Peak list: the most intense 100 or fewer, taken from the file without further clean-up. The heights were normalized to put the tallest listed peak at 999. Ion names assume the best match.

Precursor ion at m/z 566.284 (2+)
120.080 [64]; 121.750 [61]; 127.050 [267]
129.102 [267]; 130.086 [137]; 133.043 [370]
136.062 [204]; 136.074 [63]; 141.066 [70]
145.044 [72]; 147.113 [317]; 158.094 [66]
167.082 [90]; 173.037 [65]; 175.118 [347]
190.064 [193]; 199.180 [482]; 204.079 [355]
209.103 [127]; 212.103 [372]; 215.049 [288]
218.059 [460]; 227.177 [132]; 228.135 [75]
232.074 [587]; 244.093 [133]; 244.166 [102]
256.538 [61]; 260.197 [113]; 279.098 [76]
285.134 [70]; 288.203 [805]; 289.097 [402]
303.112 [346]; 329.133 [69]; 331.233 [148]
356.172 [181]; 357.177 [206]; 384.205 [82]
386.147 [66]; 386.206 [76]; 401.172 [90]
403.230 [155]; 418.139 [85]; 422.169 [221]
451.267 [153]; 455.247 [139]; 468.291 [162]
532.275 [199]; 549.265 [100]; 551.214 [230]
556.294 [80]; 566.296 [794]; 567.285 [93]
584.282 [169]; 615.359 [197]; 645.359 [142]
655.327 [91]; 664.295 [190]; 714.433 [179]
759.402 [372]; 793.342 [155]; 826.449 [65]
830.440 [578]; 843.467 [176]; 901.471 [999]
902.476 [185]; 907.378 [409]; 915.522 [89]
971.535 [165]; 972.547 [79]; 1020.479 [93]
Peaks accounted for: y1 at 147.113; y2 at 260.197; y3 at 331.233; y4 at 468.291; y5 at 615.359; y6 at 714.433; y7 at 843.467; y9 at 971.535; b2 at 218.059; b3 at 289.097; b4 at 418.139; b7^2 at 401.172; y1-H2O at 129.102; y1-NH3 at 130.086; y4-NH3 at 451.267; y7-NH3 at 826.449; a1 at 133.043; a2 at 190.064; int. FHA at 356.172; int. GAEV at 357.177; int. VFH at 384.205; immonium F at 120.080
Likeliest peptide: C[Carbamidomethyl]GAEVFHALK
P(correct): 0.99
PTMs: carbamidomethylation on C1
Chemical formula: C50H78N14O14S
Intensity explained: 28%
Bond coverage: 9 of 9
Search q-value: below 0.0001
Source protein: Enolase 1 (eno1, Q1LPI5)
Protein's organism: Cupriavidus metallidurans
Observed mass: 1130.553 Da
Probable co-eluting peptide: LLNEIEC[Carbamidomethyl]DK/2 at m/z 567.28, with b2 at 227.177; y3 at 422.169; y4 at 551.214; y5 at 664.295; y6 at 793.342; y7 at 907.378

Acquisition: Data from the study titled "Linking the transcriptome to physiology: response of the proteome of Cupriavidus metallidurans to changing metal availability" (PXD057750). Sample species: Cupriavidus metallidurans CH34. The sample: medium: Tris-buffered mineral salt medium with sodium gluconate. Proteolytic enzyme: trypsin. Peptides were fragmented with HCD and the spectra were recorded on Orbitrap Exploris 480.